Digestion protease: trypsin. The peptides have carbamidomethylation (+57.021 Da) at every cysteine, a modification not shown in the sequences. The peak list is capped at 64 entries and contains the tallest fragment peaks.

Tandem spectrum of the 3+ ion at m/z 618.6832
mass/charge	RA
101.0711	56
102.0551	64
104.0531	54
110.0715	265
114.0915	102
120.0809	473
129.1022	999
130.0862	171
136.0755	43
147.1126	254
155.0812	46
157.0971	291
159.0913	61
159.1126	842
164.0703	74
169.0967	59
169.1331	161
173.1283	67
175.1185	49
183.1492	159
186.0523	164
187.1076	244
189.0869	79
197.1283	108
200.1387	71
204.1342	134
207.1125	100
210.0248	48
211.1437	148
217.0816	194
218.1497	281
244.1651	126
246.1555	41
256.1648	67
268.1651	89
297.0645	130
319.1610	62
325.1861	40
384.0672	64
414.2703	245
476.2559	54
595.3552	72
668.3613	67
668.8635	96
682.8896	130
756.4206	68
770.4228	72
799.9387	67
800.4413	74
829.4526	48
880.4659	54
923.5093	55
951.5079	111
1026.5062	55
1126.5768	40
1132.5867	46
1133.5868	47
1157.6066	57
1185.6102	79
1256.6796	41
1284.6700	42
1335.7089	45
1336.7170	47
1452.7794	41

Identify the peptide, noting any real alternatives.
1. GVVSFPIRVEPGMAPVAK: 0.99

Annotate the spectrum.
imm E (102.0551), imm M (104.0531), imm F (120.0809), a2 (129.1022), y1-17 (130.0862), y1 (147.1126), PG internal (155.0812), b2 (157.0971), y3^2+ (159.1126), AP internal (169.0967), PV-28 internal (169.1331), PI-28 internal (183.1492), VS internal (187.1076), PV internal (197.1283), y2-18 (200.1387), PI internal (211.1437), y2 (218.1497), b3 (256.1648), APV internal (268.1651), b4-18 (325.1861), y4 (414.2703), PIRVE internal (595.3552), y13^2+ (682.8896), y14^2+ (756.4206), y8 (770.4228), y15^2+ (799.9387), y15^2+ iso1 (800.4413)

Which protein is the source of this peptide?
Alpha-1-macroglobulin (A1m, Q63041), residues 521 to 538; number of other genes with the same peptide: 1.

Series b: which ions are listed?
b2 and b3.